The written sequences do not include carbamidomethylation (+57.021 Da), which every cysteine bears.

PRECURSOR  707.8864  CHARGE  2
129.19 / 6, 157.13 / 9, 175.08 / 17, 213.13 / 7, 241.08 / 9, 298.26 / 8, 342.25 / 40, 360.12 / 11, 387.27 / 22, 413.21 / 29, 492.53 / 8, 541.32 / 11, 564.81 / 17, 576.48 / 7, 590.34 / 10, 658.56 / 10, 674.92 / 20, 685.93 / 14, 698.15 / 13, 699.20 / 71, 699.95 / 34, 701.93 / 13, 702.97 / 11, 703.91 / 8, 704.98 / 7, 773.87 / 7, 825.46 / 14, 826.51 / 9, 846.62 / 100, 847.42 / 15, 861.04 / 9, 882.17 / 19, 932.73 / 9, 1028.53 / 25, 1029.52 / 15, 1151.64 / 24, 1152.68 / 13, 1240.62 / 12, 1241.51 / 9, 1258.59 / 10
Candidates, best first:
#1 RTEPVLESSLQR [90%]
Modified residues: none | Precursor mass error: +0.5 ppm | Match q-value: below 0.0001 | Source protein: Traf2 and NCK-interacting protein kinase (Tnik, P83510)
Fragment matches:
y_1+	175.08
y_5+	590.34
y_6++	360.12
y_9+	1028.53
y_11+	1258.59
b_3+	387.27
b_7+	825.46
b_7++	413.21
b_11+	1240.62
y_1-H2O+	157.13
b_2-NH3+	241.08
a_1+	129.19
precursor-H2O++	699.20
b_7+ iso1	826.51
y_9+ iso1	1029.52
b_11+ iso1	1241.51

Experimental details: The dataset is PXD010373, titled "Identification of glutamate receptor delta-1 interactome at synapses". Source species: Mus musculus. The sample: strain: Swiss; material: brain synaptic membrane fraction; time: postnatal day 15; extract: immunoprecipitation, on-bead tryptic digest. The proteins underwent trypsin digestion. Instrument = Orbitrap Fusion Lumos; fragmentation = HCD. Fragment tolerance: 0.5 m/z.